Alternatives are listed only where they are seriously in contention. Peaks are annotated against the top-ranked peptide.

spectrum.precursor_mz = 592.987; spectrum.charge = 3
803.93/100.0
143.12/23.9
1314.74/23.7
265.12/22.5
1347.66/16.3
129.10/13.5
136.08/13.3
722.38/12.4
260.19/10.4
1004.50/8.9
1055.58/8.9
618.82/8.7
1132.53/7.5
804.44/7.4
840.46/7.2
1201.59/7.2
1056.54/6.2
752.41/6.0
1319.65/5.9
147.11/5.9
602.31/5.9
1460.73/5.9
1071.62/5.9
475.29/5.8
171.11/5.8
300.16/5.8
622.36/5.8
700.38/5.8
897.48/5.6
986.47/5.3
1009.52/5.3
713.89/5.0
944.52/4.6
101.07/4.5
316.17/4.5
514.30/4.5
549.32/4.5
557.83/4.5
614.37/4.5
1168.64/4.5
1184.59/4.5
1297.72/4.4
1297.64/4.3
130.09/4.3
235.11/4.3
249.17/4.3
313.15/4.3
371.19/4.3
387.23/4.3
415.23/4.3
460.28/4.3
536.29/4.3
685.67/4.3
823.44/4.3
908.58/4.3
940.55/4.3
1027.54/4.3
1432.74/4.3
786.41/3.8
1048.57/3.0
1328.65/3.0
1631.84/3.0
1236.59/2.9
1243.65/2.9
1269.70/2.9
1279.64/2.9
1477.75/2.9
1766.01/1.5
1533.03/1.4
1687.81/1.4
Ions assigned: {"101.07": "imm(Q)", "129.10": "y1-H2O", "130.09": "y1-NH3", "136.08": "imm(Y)", "143.12": "a2", "171.11": "b2", "260.19": "y2", "316.17": "b3-H2O", "475.29": "y4", "536.29": "y13+++", "549.32": "y9-NH3++", "557.83": "y9++", "622.36": "y10++", "713.89": "y12-NH3++", "722.38": "y12++", "803.93": "y13++", "1297.72": "y11-NH3", "1314.74": "y11"}
First choice: AVYEAELRELQSQIK
Confidence: high, 99%
Monoisotopic mass: 1775.9418 Da; Bonds covered: 7 of 14; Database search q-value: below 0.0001; Stretches of unproven order: A1-V2, L7-Q11, S12-Q13, I14-K15

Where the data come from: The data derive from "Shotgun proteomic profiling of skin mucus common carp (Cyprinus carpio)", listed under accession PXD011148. The sample is from Cyprinus carpio. Sample details: material: skin mucus; treatment: non-exposed control; group: non-exposed control. Enzyme used for proteolysis: trypsin. The mass spectrometer was TripleTOF 5600.